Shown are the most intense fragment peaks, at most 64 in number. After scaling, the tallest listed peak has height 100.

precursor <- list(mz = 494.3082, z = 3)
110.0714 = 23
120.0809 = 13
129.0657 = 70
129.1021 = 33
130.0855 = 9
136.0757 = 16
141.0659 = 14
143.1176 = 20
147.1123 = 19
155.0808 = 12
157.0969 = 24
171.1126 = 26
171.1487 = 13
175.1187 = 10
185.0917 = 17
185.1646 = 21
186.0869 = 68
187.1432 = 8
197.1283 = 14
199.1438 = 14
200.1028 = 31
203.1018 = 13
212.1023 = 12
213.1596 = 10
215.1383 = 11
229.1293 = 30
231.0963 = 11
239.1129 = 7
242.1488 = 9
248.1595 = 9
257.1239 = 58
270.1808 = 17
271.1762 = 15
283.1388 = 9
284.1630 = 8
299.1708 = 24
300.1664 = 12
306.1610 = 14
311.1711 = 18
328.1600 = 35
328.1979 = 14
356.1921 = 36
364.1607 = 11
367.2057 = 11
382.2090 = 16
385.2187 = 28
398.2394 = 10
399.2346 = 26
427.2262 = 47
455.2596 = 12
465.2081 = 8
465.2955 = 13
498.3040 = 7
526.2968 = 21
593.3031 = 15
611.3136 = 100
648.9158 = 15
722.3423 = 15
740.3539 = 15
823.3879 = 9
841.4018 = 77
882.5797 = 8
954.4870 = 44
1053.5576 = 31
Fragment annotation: y1+ +K at 147.1123 | y8+ at 882.5797 | y12++ at 648.9158 | y13+++ +P at 465.2955 | b2+ +SP at 185.0917 | y1-H2O+ at 129.1021 | y1-NH3+ at 130.0855 | a2+ at 157.0969
Best match: SPSTLLPKKPTAIK (low, 60%)
Neutral mass: 1479.903 Da

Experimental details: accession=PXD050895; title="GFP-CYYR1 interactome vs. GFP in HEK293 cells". The sample was sourced from Homo sapiens. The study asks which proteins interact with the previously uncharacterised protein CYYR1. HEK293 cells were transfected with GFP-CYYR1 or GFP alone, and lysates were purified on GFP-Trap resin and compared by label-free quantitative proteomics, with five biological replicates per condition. The sample: strain: HEK293; material: cell lysate; extract: GFP-Trap affinity pull-down. Protease for the digest: trypsin. The instrument was Q Exactive HF-X, and the fragmentation method was HCD.